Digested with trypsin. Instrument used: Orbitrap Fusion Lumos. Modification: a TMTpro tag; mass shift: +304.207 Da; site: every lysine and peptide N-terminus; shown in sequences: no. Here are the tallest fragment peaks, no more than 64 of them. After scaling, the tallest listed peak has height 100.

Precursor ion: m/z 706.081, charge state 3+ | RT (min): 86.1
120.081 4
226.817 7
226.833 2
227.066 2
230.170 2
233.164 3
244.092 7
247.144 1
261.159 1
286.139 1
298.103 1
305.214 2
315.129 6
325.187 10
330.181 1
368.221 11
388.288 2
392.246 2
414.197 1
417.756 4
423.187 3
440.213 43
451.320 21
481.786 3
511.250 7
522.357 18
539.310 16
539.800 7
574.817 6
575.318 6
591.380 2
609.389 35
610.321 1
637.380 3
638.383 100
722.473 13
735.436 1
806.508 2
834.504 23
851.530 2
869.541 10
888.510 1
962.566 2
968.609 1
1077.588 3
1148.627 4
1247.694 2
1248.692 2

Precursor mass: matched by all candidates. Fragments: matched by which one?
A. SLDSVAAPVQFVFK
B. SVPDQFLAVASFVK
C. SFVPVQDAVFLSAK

Option C: SFVPVQDAVFLSAK. Matched b and y fragment ions: 2 for A, 2 for B and 15 for C.

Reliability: 99%
Peak labels: imm. F 120.081, int(FL-CO) 233.164, int(QD) 244.092, int(FV) 247.144, int(FL) 261.159, int(DAV) 286.139, cleaved tag 305.214, int(QDA) 315.129, int(PVQ) 325.187, b1 392.246, int(VQDA) 414.197, int(PVQD) 440.213, y1 451.320, int(PVQDA) 511.250, y2 522.357, b2 539.310, y3-H2O 591.380, y3 609.389, int(PVQDAV) 610.321, b3 638.383, y4 722.473, b4 735.436, a5 806.508, b5 834.504, y5-H2O 851.530, y5 869.541, b6 962.566, y6 968.609, b7 1077.588, b8 1148.627, b9 1247.694, b9 M+1 1248.692